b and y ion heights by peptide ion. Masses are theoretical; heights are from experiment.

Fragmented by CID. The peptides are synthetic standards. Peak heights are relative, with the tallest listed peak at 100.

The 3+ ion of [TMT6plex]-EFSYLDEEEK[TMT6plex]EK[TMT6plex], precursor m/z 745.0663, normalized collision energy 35
359.213 14 b_1
376.276 30 y_1
431.792 23 y_3^2
496.313 20 y_4^2
505.318 14 y_2
506.281 11 b_2
560.834 28 y_5^2
593.313 5 b_3
625.356 100 y_6^2
682.869 10 y_7^2
756.377 9 b_4
820.943 14 y_9^2
862.576 4 y_3
864.459 28 y_10^2
869.461 9 b_5
929.462 32 b_11^2
937.993 43 y_11^2
984.488 59 b_6
991.619 1 y_4
1113.530 19 b_7
1120.661 3 y_5
1242.573 9 b_8
1249.704 4 y_6
1364.731 1 y_7
1371.615 6 b_9

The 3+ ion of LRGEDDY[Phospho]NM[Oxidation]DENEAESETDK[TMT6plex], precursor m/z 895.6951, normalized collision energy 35
286.145 1 b_5^2
327.214 2 b_3
343.659 1 b_6^2
361.200 2 y_4^2
376.276 30 y_1
404.716 2 y_5^2
456.257 8 b_4
465.174 1 b_7^2
491.303 30 y_2
504.756 6 y_7^2
522.195 3 b_8^2
569.277 5 y_8^2
571.283 7 b_5
592.350 71 y_3
595.713 10 b_9^2
626.299 6 y_9^2
653.226 5 b_10^2
686.310 9 b_6
690.820 10 y_10^2
717.748 19 b_11^2
721.393 38 y_4
748.333 12 y_11^2
774.769 9 b_12^2
808.425 87 y_5
821.851 19 y_12^2
839.290 77 b_13^2
874.809 100 b_14^2
878.873 35 y_13^2
929.340 9 b_7
937.468 37 y_6
939.330 58 b_15^2
982.846 24 b_16^2
1000.388 5 y_14^2
1008.505 29 y_7
1043.383 5 b_8
1047.368 35 b_17^2
1057.901 1 y_15^2
1097.891 16 b_18^2
1115.414 3 y_16^2
1137.547 5 y_8
1155.405 35 b_19^2
1190.418 9 b_9
1208.447 6 y_18^2
1251.590 4 y_9
1286.497 2 y_19^2
1305.445 9 b_10
1380.633 2 y_10
1434.488 8 b_11
1495.660 2 y_11
1548.531 3 b_12
1677.573 6 b_13
1748.611 1 b_14

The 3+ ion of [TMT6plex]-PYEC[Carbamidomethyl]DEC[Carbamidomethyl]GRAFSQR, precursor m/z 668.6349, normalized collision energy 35
390.210 4 y_3
411.222 2 y_7^2
490.286 7 b_2
491.238 35 y_8^2
537.278 7 y_4
555.759 100 y_9^2
608.315 12 y_5
613.273 2 y_10^2
619.329 14 b_3
693.288 11 y_11^2
698.795 8 b_9^2
734.313 2 b_10^2
757.809 4 y_12^2
779.360 5 b_4
807.848 13 b_11^2
839.341 5 y_13^2
851.364 8 b_12^2
894.386 47 b_5
915.393 33 b_13^2
1023.429 12 b_6
1183.460 1 b_7

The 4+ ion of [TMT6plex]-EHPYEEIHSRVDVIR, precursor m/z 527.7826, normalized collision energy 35
175.119 2 y_1
248.639 10 b_2^2
282.171 1 y_7^3
297.166 3 b_3^2
327.858 2 y_8^3
359.213 10 b_1
365.552 7 y_9^3
378.698 4 b_4^2
379.238 2 y_6^2
387.271 10 y_3
422.210 2 b_8^3
422.754 8 y_7^2
443.219 6 b_5^2
451.221 5 b_9^3
491.283 16 y_8^2
496.272 86 b_2
502.298 8 y_4
503.255 4 b_10^3
505.935 7 y_12^3
507.740 17 b_6^2
536.277 2 b_11^3
538.286 98 y_13^3
547.825 17 y_9^2
564.282 2 b_7^2
574.620 14 b_12^3
583.973 3 y_14^3
593.324 4 b_3
601.367 7 y_5
607.642 6 b_13^3
612.346 32 y_10^2
632.812 3 b_8^2
645.337 5 b_14^3
676.328 4 b_9^2
676.868 100 y_11^2
756.388 2 b_4
757.468 1 y_6
758.399 54 y_12^2
806.926 14 y_13^2
861.426 1 b_12^2
910.960 2 b_13^2

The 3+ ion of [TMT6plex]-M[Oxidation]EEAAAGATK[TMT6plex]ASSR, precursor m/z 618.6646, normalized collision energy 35
175.119 4 y_1
262.151 4 y_2
349.183 8 y_3
377.206 11 b_1
420.220 19 y_4
439.766 11 y_6^2
475.285 13 y_7^2
503.796 23 y_8^2
506.248 15 b_2
539.314 26 y_9^2
610.351 100 y_11^2
635.291 23 b_3
674.873 68 y_12^2
706.328 17 b_4
717.887 28 b_10^2
739.394 40 y_13^2
753.405 17 b_11^2
777.365 21 b_5
796.921 11 b_12^2
840.437 55 b_13^2
848.402 32 b_6
878.526 13 y_6
905.424 8 b_7
976.461 6 b_8
1006.584 8 y_8
1077.508 6 b_9

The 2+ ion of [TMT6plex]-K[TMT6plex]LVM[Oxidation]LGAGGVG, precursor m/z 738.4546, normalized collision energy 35
417.209 1 y_6
530.293 13 y_7
558.864 11 b_6^2
587.428 6 b_1
594.383 37 b_7^2
622.894 30 b_8^2
651.404 100 b_9^2
677.329 3 y_8
700.512 73 b_2
799.581 11 b_3
946.616 6 b_4
1059.700 5 b_5
1116.722 2 b_6
1187.759 1 b_7
1301.802 1 b_9

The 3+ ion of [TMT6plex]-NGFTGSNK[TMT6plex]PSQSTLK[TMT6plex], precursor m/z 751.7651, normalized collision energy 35
344.213 5 b_1
376.276 18 y_1
489.360 9 y_2
548.303 14 b_3
590.407 9 y_3
632.856 55 b_8^2
649.351 9 b_4
673.924 18 y_8^2
677.440 23 y_4
706.372 14 b_5
724.899 55 b_10^2
730.945 100 y_9^2
788.928 14 b_11^2
802.972 9 y_11^2
805.498 9 y_5
832.444 9 b_12^2
853.496 14 y_12^2
882.968 14 b_13^2
892.530 5 y_6
907.447 5 b_7
927.030 5 y_13^2
939.510 14 b_14^2
955.541 18 y_14^2
989.583 36 y_7
1346.841 5 y_8

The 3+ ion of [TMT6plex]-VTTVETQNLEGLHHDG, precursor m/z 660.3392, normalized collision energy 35
318.148 3 y_6^2
328.125 13 y_3
329.239 5 b_1
382.670 2 y_7^2
430.286 21 b_2
439.212 6 y_8^2
465.184 19 y_4
496.233 9 y_9^2
531.334 15 b_3
560.263 12 y_10^2
578.268 22 y_5
610.786 29 y_11^2
630.402 60 b_4
635.290 100 y_6
675.308 4 y_12^2
724.842 8 y_13^2
759.445 73 b_5
764.332 49 y_7
775.366 8 y_14^2
825.890 2 y_15^2
826.446 20 b_13^2
860.493 27 b_6
877.416 24 y_8
894.976 5 b_14^2
952.489 1 b_15^2
988.551 12 b_7
991.459 29 y_9
1102.594 13 b_8
1119.518 3 y_10
1215.678 2 b_9
1220.565 2 y_11
1344.721 2 b_10
1349.608 1 y_12
1401.742 2 b_11